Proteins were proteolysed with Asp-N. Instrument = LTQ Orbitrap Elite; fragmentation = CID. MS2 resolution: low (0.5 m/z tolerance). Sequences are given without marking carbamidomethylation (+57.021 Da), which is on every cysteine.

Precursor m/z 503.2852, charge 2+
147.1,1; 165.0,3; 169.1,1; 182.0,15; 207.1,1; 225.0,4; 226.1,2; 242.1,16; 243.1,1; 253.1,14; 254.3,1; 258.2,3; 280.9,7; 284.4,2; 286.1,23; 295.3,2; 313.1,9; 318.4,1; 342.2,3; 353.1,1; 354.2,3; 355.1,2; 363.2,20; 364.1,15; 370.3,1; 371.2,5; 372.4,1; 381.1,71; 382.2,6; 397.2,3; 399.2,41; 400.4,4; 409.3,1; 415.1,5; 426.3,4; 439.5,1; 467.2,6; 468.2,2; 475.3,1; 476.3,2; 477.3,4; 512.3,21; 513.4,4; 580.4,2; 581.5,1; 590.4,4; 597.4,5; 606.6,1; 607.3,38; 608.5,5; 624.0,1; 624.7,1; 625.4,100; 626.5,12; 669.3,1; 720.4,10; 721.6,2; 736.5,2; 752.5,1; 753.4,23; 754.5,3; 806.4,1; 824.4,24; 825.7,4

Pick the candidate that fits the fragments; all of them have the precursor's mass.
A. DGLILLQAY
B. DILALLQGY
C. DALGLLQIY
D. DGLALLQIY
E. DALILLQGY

The peptide is DGLILLQAY (A). Compare the matched b and y ions: 11 for A, 3 for B, 3 for C, 5 for D and 2 for E.

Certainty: high, 99%
Matched peaks: y1 at 182.0 | y2 at 253.1 | y3 at 381.1 | y5 at 607.3 | y6 at 720.4 | b3 at 286.1 | b4 at 399.2 | b5 at 512.3 | b6 at 625.4 | b7 at 753.4 | b8 at 824.4 | y1-NH3 at 165.0 | y3-H2O at 363.2 | y4-H2O at 476.3 | y5-NH3 at 590.4 | a3 at 258.2 | a4 at 371.2 | a6 at 597.4 | b4+i at 400.4 | b5+i at 513.4 | y5+i at 608.5 | b6+i at 626.5 | b7+i at 754.5